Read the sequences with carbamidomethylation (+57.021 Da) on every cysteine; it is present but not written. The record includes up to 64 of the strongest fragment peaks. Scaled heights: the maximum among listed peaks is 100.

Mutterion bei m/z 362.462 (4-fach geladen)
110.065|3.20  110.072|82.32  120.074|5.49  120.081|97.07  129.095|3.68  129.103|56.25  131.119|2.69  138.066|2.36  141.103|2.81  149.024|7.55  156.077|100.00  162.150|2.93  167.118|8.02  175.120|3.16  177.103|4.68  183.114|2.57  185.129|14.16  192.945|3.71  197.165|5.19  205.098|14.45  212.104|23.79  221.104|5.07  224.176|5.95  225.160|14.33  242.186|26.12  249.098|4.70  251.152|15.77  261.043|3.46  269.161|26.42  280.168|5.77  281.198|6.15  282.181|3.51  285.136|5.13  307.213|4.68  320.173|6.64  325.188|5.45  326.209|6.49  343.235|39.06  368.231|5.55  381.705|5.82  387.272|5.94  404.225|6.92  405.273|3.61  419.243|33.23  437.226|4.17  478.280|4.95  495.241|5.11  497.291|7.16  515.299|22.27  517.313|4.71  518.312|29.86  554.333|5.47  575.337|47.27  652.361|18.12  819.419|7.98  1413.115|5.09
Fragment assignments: 156.077 is y1 +H | 269.161 is y2 +L | 368.231 is y3 +V | 515.299 is y4 +F | 652.361 is y5 +H | 242.186 is b2 +KL | 343.235 is b3 +T | 554.333 is b5 +PN | 138.066 is y1-H2O | 251.152 is y2-H2O | 497.291 is y4-H2O | 224.176 is b2-H2O | 225.160 is b2-NH3 | 326.209 is b3-NH3 | 212.104 is int. PN | 285.136 is int. HF | 325.188 is int. PNL | 110.072 is imm(H) | 120.081 is imm(F)
Best hit: KLTPNLQHFVLH 99%
Modifications: none; Bonds covered: 8 of 11; Source protein: Rab proteins geranylgeranyltransferase component A 2 (CHML, P26374); Observed mass: 1445.819 Da

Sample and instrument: Species: Homo sapiens. Method used for fragmentation: HCD.